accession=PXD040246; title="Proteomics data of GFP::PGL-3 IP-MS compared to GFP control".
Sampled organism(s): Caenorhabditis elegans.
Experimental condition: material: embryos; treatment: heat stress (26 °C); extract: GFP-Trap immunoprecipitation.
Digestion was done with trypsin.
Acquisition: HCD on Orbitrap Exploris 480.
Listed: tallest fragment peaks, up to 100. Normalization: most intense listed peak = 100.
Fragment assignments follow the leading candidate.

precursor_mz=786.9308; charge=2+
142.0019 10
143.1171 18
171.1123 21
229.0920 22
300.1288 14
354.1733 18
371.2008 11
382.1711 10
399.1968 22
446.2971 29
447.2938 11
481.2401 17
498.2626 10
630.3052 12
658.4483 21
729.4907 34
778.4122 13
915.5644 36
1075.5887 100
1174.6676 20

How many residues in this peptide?
Residue count: 14.

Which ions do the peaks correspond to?
446.2971 [y(4)]; 658.4483 [y(6)]; 729.4907 [y(7)]; 915.5644 [y(8)]; 1075.5887 [y(9)]; 1174.6676 [y(10)]; 171.1123 [b(2)]; 399.1968 [b(4)]; 498.2626 [b(5)]; 382.1711 [b(4)-NH3]; 481.2401 [b(5)-NH3]; 143.1171 [a(2)]; 371.2008 [a(4)]; 778.4122 [precursor-NH3++]; 229.0920 [internal-NN]; 300.1288 [internal-ANN]

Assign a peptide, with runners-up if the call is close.
1. VANNVC(cam)WALVSLVK | very strong, 99%

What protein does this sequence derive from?
Importin N-terminal domain-containing protein (imb-1, Q9BIB8), residues 472 to 485.

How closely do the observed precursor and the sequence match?
The theoretical m/z is 786.9320, which gives an error of -1.5 ppm.

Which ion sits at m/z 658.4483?
You are looking at y(6) at m/z 658.4483, which corresponds to the last 6 residues (LVSLVK), charge 1+.